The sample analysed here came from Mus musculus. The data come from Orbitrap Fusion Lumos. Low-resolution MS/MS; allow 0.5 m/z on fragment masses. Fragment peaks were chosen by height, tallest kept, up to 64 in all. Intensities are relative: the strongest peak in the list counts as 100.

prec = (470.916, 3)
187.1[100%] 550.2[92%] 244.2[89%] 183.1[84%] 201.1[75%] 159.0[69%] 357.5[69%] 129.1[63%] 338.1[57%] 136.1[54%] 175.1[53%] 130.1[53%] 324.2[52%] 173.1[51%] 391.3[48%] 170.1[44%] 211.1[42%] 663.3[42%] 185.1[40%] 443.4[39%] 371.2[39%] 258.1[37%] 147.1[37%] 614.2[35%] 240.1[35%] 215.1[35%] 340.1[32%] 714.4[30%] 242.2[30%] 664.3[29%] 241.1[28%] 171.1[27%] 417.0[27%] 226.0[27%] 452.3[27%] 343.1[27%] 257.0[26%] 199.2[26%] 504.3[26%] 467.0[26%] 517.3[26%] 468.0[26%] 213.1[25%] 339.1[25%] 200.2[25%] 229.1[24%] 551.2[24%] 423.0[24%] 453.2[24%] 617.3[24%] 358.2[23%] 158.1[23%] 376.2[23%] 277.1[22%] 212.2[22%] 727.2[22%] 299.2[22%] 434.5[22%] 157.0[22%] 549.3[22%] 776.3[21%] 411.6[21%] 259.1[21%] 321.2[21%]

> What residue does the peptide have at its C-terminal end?
The residue is arginine (R).

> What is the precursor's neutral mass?
Take the m/z, subtract 1.00728, multiply what remains by 3, and you get 1409.726 Da.

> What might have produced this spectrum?
TLQEVLIM[Oxidation]EYR, 0.98

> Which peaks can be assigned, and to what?
y1 175.1; y2 338.1; y3 467.0; y4 614.2; y5 727.2; b2 215.1; b3 343.1; y1-18 157.0; y1-17 158.1; y2-17 321.2; a2 187.1; imm Y 136.1